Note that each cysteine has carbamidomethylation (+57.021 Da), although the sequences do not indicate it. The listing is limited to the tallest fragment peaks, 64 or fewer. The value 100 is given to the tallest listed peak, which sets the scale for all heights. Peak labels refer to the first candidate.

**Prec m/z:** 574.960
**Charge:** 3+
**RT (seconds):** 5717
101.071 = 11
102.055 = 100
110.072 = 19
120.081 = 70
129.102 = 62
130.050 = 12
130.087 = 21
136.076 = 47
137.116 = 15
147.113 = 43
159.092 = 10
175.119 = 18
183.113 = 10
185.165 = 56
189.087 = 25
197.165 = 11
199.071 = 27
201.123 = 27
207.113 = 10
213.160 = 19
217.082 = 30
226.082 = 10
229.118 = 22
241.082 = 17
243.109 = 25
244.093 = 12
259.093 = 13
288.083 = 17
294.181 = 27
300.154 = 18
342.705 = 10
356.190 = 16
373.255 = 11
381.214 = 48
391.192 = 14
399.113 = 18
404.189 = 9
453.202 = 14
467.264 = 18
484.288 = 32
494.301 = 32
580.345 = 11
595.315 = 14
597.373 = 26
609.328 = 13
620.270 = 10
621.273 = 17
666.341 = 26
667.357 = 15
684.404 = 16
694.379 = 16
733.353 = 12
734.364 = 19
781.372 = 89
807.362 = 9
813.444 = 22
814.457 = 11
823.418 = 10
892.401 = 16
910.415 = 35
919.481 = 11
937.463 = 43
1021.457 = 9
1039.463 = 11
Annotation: 147.113: y1, 294.181: y2, 381.214: y3, 494.301: y4, 609.328: y5, 666.341: y6, 781.372: y7, 391.192: y7^2, 910.415: y8, 1039.463: y9, 484.288: b4, 597.373: b5, 684.404: b6, 342.705: b6^2, 813.444: b7, 129.102: y1-H2O, 130.087: y1-NH3, 892.401: y8-H2O, 1021.457: y9-H2O, 467.264: b4-NH3, 580.345: b5-NH3, 288.083: internal-N[Deamidated]GD, 356.190: internal-INQ, 101.071: imm. Q, 102.055: imm. E, 120.081: imm. F
First choice: KINQLSEEN[Deamidated]GDLSFK
Confidence in the match: secure
Other contenders: -
Mods: deamidation on N9; Calculated monoisotopic mass: 1721.8472 Da; Explained intensity: 54%; Bonds covered: 11 of 14; From protein: Nuclear mitotic apparatus protein 1 (NUMA1, Q14980); Protein positions: 312-326; Taxon: Homo sapiens; Order not fixed by the main ion series: K1-Q4

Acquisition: The biological material was derived from Homo sapiens. Cleaved with trypsin. Precursor fragmentation: HCD.